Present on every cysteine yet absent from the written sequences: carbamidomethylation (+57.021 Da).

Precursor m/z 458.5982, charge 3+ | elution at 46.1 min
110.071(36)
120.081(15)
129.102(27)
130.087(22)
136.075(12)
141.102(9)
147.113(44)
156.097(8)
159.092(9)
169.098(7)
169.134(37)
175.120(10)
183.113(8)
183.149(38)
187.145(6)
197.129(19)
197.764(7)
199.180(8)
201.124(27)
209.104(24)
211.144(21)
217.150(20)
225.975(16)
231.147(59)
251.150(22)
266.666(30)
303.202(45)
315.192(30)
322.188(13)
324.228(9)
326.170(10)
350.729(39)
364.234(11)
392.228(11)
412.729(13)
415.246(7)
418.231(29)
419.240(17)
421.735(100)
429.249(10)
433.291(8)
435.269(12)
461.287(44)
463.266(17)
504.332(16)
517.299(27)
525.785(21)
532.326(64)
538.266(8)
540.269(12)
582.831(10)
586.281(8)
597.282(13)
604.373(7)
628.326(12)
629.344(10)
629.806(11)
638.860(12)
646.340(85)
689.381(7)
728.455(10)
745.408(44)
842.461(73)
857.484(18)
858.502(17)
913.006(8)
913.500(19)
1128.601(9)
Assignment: PLLHAPVEVDGVK
Est. probability: 0.99
Chemical formula: C63H104N16O18
Calculated monoisotopic mass: 1372.7715 Da
Error: +1.0 ppm
Explained intensity: 78%
Termini: one end was not made by the enzyme
Order not fixed by the main ion series: none
Explained peaks: 110.071 (imm H) | 129.102 (y1-18) | 130.087 (y1-17) | 141.102 (int AP-28) | 147.113 (y1) | 169.098 (int AP) | 169.134 (int PV-28) | 183.149 (a2) | 197.129 (int PV) | 209.104 (int HA) | 211.144 (b2) | 231.147 (b4(2+)) | 251.150 (int LH) | 266.666 (b5(2+)) | 303.202 (y3) | 315.192 (b6(2+)) | 322.188 (int LHA) | 324.228 (b3) | 326.170 (int PVE) | 364.234 (int LLH) | 412.729 (y8-18(2+)) | 418.231 (y4) | 419.240 (int LHAP) | 421.735 (y8(2+)) | 429.249 (b8(2+)) | 433.291 (a4) | 435.269 (int LLHA) | 461.287 (b4) | 504.332 (a5) | 517.299 (y5) | 525.785 (y10(2+)) | 532.326 (b5) | 540.269 (int PVEVD) | 628.326 (y6-18) | 638.860 (y12(2+)) | 646.340 (y6) | 728.455 (b7) | 745.408 (y7) | 842.461 (y8) | 857.484 (b8) | 913.500 (y9) | 1128.601 (b11)

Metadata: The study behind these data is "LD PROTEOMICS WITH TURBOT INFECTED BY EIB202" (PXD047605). The sample was prepared from Scophthalmus maximus. The sample: material: liver lipid droplets; time: 48 hours post-injection; treatment: PBS injection (control). enzyme=trypsin. MS instrument: Q Exactive HF | fragmentation: HCD.